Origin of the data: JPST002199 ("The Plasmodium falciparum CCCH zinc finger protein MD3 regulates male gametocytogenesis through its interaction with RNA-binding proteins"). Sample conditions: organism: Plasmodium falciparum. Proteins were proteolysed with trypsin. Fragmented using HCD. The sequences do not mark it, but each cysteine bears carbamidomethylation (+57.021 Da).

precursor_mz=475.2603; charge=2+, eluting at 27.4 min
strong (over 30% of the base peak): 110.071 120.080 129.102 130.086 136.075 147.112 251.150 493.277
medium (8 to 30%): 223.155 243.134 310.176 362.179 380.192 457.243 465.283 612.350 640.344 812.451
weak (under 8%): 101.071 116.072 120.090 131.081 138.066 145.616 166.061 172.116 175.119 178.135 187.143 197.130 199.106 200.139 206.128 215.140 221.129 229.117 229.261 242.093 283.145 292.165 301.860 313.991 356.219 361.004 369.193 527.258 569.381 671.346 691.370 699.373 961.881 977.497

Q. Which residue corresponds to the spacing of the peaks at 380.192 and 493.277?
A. Between the peaks lies a gap of 113.085, matching leucine or isoleucine (L/I), for which the residue mass is 113.084.

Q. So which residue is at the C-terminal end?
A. Lysine (K)

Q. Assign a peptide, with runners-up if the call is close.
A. HLEIFYK 0.99

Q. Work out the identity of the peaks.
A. H immonium = 110.07, F immonium = 120.08, y1-H2O = 129.10, y1-NH3 = 130.09, Y immonium = 136.08, y1 = 147.11, internal LE-CO = 215.14, a2 = 223.16, internal LE = 243.13, b2 = 251.15, y2-H2O = 292.17, y2 = 310.18, internal LEI = 356.22, b3-H2O = 362.18, b3 = 380.19, y3 = 457.24, a4 = 465.28, b4 = 493.28, a5 = 612.35, b5 = 640.34, y5 = 699.37, y6 = 812.45

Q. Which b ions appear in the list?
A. b2, b3, b4 and b5.

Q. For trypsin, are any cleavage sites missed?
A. No missed cleavages.

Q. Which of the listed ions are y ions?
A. y1, y2, y3, y5 and y6.